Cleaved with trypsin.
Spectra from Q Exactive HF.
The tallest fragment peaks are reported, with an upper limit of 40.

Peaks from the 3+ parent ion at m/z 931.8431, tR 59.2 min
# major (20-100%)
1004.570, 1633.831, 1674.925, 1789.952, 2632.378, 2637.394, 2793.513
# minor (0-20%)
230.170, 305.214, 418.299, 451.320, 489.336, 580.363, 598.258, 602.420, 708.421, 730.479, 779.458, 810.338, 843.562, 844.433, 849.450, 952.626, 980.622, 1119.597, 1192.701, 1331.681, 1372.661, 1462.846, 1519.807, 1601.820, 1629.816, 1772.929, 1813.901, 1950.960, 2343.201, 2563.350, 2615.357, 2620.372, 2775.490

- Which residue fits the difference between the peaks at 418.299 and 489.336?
  Taking the difference yields 71.037, in agreement with alanine (A), residue mass 71.037.

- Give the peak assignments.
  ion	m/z
y1 +K[+304.2071]	451.320
y2 +E	580.363
y3 +Q	708.421
y4 +A	779.458
y6 +PQ	1004.570
y7 +D	1119.597
y9 +PD	1331.681
y11 +RN	1601.820
y13 +PD	1813.901
y14 +H	1950.960
b1 +[+304.2071]-L	418.299
b2 +A	489.336
b3 +L	602.420
b4 +Q	730.479
b5 +L	843.562
b6 +H	980.622
b8 +PD	1192.701
b10 +RN	1462.846
b12 +PD	1674.925
b13 +D	1789.952
b18	2343.201
b13-17	1772.929
a6	952.626
precursor	2793.513
intact tag	305.214

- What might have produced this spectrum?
  [+304.2071]-LALQLHPDRNPDDPQAQEK[+304.2071]
Estimated confidence: 99%